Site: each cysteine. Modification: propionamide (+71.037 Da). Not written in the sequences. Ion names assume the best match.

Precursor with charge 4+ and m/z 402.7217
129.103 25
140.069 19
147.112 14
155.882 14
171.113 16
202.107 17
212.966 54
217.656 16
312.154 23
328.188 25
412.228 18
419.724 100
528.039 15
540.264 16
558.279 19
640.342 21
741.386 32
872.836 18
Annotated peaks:
147.11: y1 +K
412.23: y3 +HQ
640.34: y5 +DI
741.39: y6 +T
419.72: y7++ +P
558.28: b5
129.10: y1-H2O
312.15: b3-H2O
540.26: b5-H2O
328.19: VLD internal
Ranked matches:
  ETVLDIVPTDIHQK	good
Formula: C71H118N18O24 | Calculated monoisotopic mass: 1606.8566 Da | Mass error: +0.7 ppm | Intensity explained: 63% | Protein: Fructose-1,6-bisphosphatase 1 (FBP1, Q3SZB7) | Taxon: Bos taurus

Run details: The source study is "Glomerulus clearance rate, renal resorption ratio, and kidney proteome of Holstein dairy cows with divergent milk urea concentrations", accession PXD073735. The material is from Bos taurus. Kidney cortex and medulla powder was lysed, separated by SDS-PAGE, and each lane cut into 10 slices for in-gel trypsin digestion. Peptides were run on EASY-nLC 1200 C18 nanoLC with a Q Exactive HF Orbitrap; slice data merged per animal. Recorded for this sample: strain: German Holstein; material: kidney cortex and medulla; medium: total mixed ration, 15% crude protein. The sample was digested using trypsin. Spectrometer: Q Exactive HF.